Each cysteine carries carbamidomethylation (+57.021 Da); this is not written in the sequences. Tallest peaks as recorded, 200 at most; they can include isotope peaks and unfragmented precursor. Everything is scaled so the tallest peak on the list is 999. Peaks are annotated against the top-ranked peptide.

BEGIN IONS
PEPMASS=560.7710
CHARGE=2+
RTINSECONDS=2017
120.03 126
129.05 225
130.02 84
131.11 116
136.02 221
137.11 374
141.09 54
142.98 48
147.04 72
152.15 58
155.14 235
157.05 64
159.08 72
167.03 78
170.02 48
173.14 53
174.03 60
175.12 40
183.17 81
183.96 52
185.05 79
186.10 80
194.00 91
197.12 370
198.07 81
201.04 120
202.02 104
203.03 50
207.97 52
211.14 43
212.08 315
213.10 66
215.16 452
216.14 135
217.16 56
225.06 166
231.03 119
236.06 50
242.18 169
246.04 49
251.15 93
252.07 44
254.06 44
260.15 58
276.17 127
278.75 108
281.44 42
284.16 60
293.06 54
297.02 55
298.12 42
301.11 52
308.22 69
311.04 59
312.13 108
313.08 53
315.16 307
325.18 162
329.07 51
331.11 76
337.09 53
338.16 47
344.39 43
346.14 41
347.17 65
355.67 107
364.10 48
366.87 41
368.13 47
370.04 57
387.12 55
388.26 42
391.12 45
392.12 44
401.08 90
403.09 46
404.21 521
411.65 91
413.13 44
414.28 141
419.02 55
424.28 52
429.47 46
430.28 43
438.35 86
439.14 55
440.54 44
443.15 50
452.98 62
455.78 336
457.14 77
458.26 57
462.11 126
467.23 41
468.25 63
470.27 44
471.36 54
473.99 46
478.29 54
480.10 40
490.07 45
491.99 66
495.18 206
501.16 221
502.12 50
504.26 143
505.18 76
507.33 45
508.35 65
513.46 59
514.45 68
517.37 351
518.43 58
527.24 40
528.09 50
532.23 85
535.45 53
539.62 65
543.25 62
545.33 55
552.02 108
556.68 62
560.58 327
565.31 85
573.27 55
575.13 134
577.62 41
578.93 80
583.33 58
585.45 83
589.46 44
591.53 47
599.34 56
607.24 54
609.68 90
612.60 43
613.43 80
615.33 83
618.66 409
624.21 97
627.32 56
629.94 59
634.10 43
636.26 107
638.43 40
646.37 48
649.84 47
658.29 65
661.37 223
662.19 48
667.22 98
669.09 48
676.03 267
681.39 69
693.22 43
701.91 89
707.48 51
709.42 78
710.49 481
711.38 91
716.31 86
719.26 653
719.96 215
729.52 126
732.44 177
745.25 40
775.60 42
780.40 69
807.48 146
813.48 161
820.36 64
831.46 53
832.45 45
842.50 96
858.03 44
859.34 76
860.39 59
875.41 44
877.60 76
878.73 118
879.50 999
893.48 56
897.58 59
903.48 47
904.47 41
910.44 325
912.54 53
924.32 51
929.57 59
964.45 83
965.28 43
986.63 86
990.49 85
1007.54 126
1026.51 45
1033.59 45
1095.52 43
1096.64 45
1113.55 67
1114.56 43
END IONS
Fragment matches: [(155.14, "y1+ +K[Label:13C(6)15N(2)]"), (315.16, "y2+ +C"), (414.28, "y3+ +V"), (501.16, "y4+ +S"), (251.15, "y4++"), (661.37, "y5+ +C"), (732.44, "y6+ +A"), (879.50, "y7+ +F"), (1007.54, "y8+ +Q"), (504.26, "y8++"), (242.18, "b2+ +IQ"), (137.11, "y1-H2O+"), (990.49, "y8-NH3+"), (225.06, "b2-NH3+"), (552.02, "p-H2O++"), (120.03, "F immonium"), (502.12, "y4+ isotope"), (662.19, "y5+ isotope")]
Candidates:
- IQFACSVCK[Label:13C(6)15N(2)]	0.99
Modified residues: a heavy SILAC label on K9; Formula: C41[13C]6H77N11[15N]2O14S2; Calculated monoisotopic mass: 1119.5296 Da; Explained intensity: 19%; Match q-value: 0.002; Residues the ladder does not order: none

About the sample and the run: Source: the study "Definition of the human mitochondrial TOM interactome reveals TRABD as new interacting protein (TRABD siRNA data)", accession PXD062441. The sample was taken from Homo sapiens. The peptides result from digestion with trypsin. Fragment spectra were generated by HCD and measured on Orbitrap Ascend. Fragment masses are of low resolution, good to about 0.5 m/z.